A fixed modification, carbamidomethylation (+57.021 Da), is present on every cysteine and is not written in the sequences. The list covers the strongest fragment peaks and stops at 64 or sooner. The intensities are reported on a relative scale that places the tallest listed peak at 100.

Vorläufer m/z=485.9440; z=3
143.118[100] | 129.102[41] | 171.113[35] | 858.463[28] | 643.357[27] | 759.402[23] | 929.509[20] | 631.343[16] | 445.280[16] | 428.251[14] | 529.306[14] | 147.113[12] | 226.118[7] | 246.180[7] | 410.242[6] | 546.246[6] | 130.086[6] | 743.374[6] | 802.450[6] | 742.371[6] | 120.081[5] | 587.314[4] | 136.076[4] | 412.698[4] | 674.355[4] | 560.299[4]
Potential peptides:
1) AVLDKAVQADAQVK	almost certain
Monoisotopic mass: 1454.8093 Da | Mass error: +0.6 ppm | Backbone bonds with an ion: 10 of 13 | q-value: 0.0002 | Protein match: Programmed cell death 6-interacting protein (PDCD6IP, A0A8C0PIN7) | Protein positions: 497-510 | Organism: Canis lupus | Residues the ladder does not order: A1-V2, L3-D4, A11-Q12
Fragment assignments:
- 129.102: y1-H2O
- 130.086: y1-NH3
- 143.118: a2
- 147.113: y1
- 171.113: b2
- 246.180: y2
- 428.251: y4-NH3
- 445.280: y4
- 529.306: y10++
- 560.299: y5
- 631.343: y6
- 643.357: y12++
- 742.371: y7-NH3
- 759.402: y7
- 858.463: y8
- 929.509: y9

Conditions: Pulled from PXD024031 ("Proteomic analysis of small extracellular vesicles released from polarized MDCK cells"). The sample analysed here came from Canis lupus familiaris. Recorded for this sample: strain: MDCK; material: small extracellular vesicles (100,000 g pellet) from conditioned medium; medium: culture medium without fetal bovine serum. Digest: trypsin. Recorded on Q Exactive.